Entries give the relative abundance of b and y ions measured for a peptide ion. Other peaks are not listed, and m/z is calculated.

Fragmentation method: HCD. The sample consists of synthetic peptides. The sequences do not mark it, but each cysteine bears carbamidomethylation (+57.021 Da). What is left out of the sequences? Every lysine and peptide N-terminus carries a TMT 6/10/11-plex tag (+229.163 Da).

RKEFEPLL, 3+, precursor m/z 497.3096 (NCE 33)
m/z 132.102: 52 "y1"
m/z 245.186: 3 "y2"
m/z 342.239: 17 "y3"
m/z 372.268: 7 "b2²⁺"
m/z 436.790: 14 "b3²⁺"
m/z 510.324: 10 "b4²⁺"
m/z 552.829: 7 "y7²⁺"
m/z 574.845: 100 "b5²⁺"
m/z 623.371: 52 "b6²⁺"
m/z 679.913: 83 "b7²⁺"

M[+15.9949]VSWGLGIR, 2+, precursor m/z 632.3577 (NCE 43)
m/z 175.119: 100 "y1"
m/z 288.203: 6 "y2"
m/z 345.224: 9 "y3"
m/z 377.206: 11 "b1"
m/z 458.309: 5 "y4"
m/z 476.274: 3 "b2"
m/z 515.330: 14 "y5"
m/z 563.306: 3 "b3"
m/z 701.409: 16 "y6"
m/z 749.385: 1 "b4"
m/z 788.441: 18 "y7"
m/z 806.407: 6 "b5"
m/z 887.510: 22 "y8"
m/z 976.512: 1 "b7"

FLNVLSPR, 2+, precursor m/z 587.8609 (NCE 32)
m/z 175.119: 65 "y1"
m/z 272.172: 60 "y2"
m/z 359.204: 23 "y3"
m/z 377.239: 90 "b1"
m/z 472.288: 23 "y4"
m/z 490.323: 35 "b2"
m/z 571.356: 21 "y5"
m/z 604.366: 88 "b3"
m/z 685.399: 38 "y6"
m/z 703.434: 100 "b4"
m/z 798.483: 50 "y7"
m/z 816.518: 56 "b5"
m/z 903.550: 52 "b6"
m/z 1000.603: 12 "b7"

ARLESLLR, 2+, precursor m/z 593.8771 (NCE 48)
m/z 175.119: 100 "y1"
m/z 288.203: 6 "y2"
m/z 301.207: 11 "b1"
m/z 350.221: 14 "b4²⁺"
m/z 393.737: 12 "b5²⁺"
m/z 401.287: 4 "y3"
m/z 450.279: 4 "b6²⁺"
m/z 457.308: 8 "b2"
m/z 488.319: 13 "y4"
m/z 506.821: 2 "b7²⁺"
m/z 570.393: 1 "b3"
m/z 617.362: 5 "y5"
m/z 699.435: 8 "b4"
m/z 730.446: 8 "y6"
m/z 786.467: 7 "b5"
m/z 899.551: 4 "b6"

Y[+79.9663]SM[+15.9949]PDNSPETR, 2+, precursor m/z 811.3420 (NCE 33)
m/z 175.119: 23 "y1"
m/z 276.167: 62 "y2"
m/z 405.209: 2 "y3"
m/z 473.200: 22 "b1"
m/z 502.262: 30 "y4"
m/z 560.232: 11 "b2"
m/z 589.294: 15 "y5"
m/z 703.337: 100 "y6"
m/z 707.267: 22 "b3"
m/z 804.320: 13 "b4"
m/z 818.364: 2 "y7"
m/z 915.417: 26 "y8"
m/z 919.347: 31 "b5"
m/z 1033.390: 7 "b6"
m/z 1062.452: 1 "y9"
m/z 1120.422: 6 "b7"
m/z 1149.484: 4 "y10"
m/z 1346.517: 7 "b9"
m/z 1447.565: 2 "b10"

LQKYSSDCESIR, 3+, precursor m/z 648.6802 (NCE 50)
m/z 175.119: 100 "y1"
m/z 288.203: 12 "y2"
m/z 343.254: 45 "b1"
m/z 375.235: 35 "y3"
m/z 414.789: 19 "b3²⁺"
m/z 471.313: 38 "b2"
m/z 496.321: 8 "b4²⁺"
m/z 504.278: 8 "y4"
m/z 539.837: 8 "b5²⁺"
m/z 583.353: 5 "b6²⁺"
m/z 640.866: 28 "b7²⁺"
m/z 664.308: 54 "y5"
m/z 720.881: 1 "b8²⁺"
m/z 779.335: 5 "y6"
m/z 866.367: 5 "y7"
m/z 953.399: 8 "y8"
m/z 1116.463: 6 "y9"